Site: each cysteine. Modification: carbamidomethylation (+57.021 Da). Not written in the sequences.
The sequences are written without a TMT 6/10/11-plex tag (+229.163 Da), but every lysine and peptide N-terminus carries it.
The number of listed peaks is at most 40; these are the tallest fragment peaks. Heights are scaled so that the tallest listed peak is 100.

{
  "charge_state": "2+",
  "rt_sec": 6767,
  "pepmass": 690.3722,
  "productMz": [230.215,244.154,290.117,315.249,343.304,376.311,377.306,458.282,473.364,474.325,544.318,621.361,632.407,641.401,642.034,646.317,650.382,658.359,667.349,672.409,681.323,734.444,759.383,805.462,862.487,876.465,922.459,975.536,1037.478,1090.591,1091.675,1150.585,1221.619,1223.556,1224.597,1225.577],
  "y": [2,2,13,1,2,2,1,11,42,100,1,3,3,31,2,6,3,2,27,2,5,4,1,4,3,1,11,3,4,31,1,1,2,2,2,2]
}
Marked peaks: 646.317 = y6 | 759.383 = y7 +I | 922.459 = y8 +Y | 1037.478 = y9 +D | 458.282 = b2 +ID | 621.361 = b3 +Y | 734.444 = b4 +I | 805.462 = b5 +A | 862.487 = b6 +G | 975.536 = b7 +L | 1090.591 = b8 +D | 315.249 = a1
Hits:
- IDYIAGLDS[+27.9949]R (confidence 90%)
Bond coverage: 8 of 9; Source protein: Adenine phosphoribosyltransferase (APRT, P07741); Location: 58-67; Species: Homo sapiens; Precursor neutral mass: 1378.730 Da

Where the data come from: The origin of the sample is Homo sapiens. Sample details: run type: fraction series; strain: Jurkat; material: cells; health: T-cell acute lymphoblastic leukemia cell line; time: 4 hours; tmt channels: vehicle (DMSO) x3, ALV1 1 µM, ALV2 1 µM; fraction: 1. Protease used: trypsin. Mass spectrometer Orbitrap Fusion Lumos, fragmentation CID.